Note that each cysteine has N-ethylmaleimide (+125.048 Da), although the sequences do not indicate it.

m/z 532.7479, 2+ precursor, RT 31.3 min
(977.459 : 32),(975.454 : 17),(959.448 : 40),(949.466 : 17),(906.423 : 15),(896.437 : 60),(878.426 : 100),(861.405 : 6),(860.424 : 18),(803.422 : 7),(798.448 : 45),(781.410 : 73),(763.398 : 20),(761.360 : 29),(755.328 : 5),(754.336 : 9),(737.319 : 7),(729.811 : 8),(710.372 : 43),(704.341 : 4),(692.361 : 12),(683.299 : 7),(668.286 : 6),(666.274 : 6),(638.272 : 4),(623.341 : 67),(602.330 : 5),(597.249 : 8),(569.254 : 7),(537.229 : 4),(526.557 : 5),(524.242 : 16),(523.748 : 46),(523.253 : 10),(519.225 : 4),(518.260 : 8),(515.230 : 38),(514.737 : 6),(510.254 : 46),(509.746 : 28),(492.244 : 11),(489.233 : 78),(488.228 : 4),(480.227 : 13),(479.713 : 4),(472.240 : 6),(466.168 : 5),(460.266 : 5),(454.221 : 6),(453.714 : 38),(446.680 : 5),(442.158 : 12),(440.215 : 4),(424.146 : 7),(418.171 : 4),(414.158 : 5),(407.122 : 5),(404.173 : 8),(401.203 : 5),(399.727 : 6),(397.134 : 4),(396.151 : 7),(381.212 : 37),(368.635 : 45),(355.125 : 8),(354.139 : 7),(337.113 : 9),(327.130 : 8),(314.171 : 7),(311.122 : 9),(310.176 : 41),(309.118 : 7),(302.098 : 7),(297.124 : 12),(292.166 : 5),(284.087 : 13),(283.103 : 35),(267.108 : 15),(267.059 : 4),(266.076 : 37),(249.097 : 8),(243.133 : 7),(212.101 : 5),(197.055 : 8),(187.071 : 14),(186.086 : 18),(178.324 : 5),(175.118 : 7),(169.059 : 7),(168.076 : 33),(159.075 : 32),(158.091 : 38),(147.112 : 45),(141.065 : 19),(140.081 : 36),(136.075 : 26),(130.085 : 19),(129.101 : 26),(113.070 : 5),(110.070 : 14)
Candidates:
- N(-17.03)ADASLEAYK [75%]
- something unlisted [25%]
Fragment assignments: {"y1": 147.112, "y2": 310.176, "y3": 381.212, "y4": 510.254, "y5": 623.341, "y6": 710.372, "y7": 781.410, "y8": 896.437, "b2": 169.059, "b3": 284.087, "b4": 355.125, "b5": 442.158, "b8": 755.328, "y1-H2O": 129.101, "y1-NH3": 130.085, "y2-H2O": 292.166, "y4-H2O": 492.244, "y6-H2O": 692.361, "y7-H2O": 763.398, "y8-H2O": 878.426, "y8-NH3++": 440.215, "y9-H2O": 949.466, "b3-H2O": 266.076, "b3-NH3": 267.059, "b4-H2O": 337.113, "b5-H2O": 424.146, "b6-H2O": 537.229, "b7-H2O": 666.274, "b8-H2O": 737.319, "a2": 141.065, "a4": 327.130, "precursor-H2O++": 523.748, "precursor-NH3++": 524.242, "internal-AS": 159.075, "internal-AD": 187.071, "internal-LE": 243.133, "internal-LEA": 314.171, "internal-ASLE": 401.203, "Imm-Y": 136.075}

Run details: Organisms in this study: Yarrowia lipolytica and Rhodotorula toruloides. Cleaved with trypsin. Fragmentation used: HCD.